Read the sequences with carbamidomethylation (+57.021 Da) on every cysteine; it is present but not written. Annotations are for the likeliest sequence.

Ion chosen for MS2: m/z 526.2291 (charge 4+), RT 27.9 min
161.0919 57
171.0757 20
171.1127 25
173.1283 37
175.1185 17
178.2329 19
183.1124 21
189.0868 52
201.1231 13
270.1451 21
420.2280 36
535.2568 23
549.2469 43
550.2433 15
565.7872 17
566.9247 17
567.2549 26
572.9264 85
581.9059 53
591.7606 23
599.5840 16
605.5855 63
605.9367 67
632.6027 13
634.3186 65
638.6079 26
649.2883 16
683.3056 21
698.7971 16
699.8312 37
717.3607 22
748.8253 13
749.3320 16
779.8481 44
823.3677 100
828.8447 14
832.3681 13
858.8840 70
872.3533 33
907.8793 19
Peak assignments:
420.2280  y_3 +CLK
535.2568  y_4 +D
634.3186  y_5 +V
683.3056  y_10 2+
748.8253  y_11 2+ +M
828.8447  y_12 2+ +C
872.3533  y_13 2+ +S
581.9059  y_13 3+
907.8793  y_14 2+ +A
605.5855  y_14 3+
638.6079  y_15 3+ +V
189.0868  b_2 +ST
717.3607  y_6-H3PO4
565.7872  y_9-H3PO4 2+
699.8312  y_11-H3PO4 2+
779.8481  y_12-H3PO4 2+
823.3677  y_13-H3PO4 2+
858.8840  y_14-H3PO4 2+
171.0757  b_2-H2O
270.1451  b_3-H2O
161.0919  a_2
171.1127  internal VA
173.1283  internal TV-CO
183.1124  internal TV-H2O
201.1231  internal TV
749.3320  y_11 2+ M+1
Putative peptide: STVASCMHRQET(ph)VDCLK
Assignment confidence: 0.99
Elemental formula: C80H137N26O32PS3
Error: +3.8 ppm
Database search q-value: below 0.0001
Protein match: Calcium/calmodulin-dependent protein kinase type II subunit alpha (Camk2a, P11798)
Location: 275-291
Precursor neutral mass: 2100.887 Da
Order not fixed by the main ion series: S1-T2, H8-T12, C15-K17

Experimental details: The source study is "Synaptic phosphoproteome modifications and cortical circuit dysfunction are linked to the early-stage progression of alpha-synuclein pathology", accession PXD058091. Origin (species): Mus musculus. Experimental condition: strain: C57; material: sensorimotor cortex homogenate; treatment: monomeric alpha-synuclein (control); time: 3 months post-injection; extract: phosphopeptide enrichment (PolyMAC). Proteins were proteolysed with trypsin. The instrument in this experiment was Orbitrap Fusion Lumos; ions were fragmented by HCD.